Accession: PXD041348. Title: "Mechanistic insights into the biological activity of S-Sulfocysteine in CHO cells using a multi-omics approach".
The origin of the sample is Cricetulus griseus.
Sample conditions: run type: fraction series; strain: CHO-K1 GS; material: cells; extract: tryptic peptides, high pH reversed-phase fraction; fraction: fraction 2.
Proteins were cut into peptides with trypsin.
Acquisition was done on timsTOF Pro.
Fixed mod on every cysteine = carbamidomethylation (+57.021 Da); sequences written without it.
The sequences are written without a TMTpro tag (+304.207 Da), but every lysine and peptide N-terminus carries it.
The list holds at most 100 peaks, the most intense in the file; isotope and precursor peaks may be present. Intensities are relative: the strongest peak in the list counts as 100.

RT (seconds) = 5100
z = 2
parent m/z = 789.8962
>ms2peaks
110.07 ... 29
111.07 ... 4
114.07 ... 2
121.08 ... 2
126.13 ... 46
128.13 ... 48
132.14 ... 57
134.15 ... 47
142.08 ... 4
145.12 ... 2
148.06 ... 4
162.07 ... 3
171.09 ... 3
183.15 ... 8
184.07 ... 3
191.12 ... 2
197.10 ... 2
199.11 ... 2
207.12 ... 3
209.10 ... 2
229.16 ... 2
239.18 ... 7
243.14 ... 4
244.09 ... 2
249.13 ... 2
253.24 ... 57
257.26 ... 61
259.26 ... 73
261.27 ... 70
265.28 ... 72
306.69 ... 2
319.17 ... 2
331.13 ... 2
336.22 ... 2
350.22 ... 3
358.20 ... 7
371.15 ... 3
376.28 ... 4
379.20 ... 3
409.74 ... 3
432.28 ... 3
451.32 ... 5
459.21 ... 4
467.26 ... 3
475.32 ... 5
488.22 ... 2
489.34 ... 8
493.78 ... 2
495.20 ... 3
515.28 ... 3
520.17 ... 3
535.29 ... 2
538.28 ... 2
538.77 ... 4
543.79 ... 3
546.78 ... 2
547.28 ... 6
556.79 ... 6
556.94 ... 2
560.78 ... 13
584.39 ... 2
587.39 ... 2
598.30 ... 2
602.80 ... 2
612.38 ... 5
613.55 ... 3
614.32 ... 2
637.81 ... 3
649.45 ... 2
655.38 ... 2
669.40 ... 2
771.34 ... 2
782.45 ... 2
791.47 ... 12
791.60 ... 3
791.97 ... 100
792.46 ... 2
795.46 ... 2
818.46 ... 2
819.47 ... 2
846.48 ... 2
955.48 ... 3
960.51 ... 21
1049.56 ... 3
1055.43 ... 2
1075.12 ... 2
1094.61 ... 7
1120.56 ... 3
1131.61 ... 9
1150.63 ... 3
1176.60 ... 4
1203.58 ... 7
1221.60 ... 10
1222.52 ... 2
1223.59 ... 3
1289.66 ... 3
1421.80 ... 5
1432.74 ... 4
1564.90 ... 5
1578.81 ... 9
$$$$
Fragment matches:
* 110.07 = immonium H
* 126.13 = reporter
* 128.13 = reporter
* 132.14 = reporter
* 134.15 = reporter
* 148.06 = y1
* 243.14 = y2-H2O
* 358.20 = y3
* 475.32 = b2
* 560.78 = b7++
* 584.39 = a3
* 612.38 = b3
* 846.48 = b5
* 960.51 = b6
* 1120.56 = b7
* 1203.58 = b8-H2O
* 1221.60 = b8
Best match: VAHSFNCTPIE
Confidence: 65%
Runners-up: other (35%)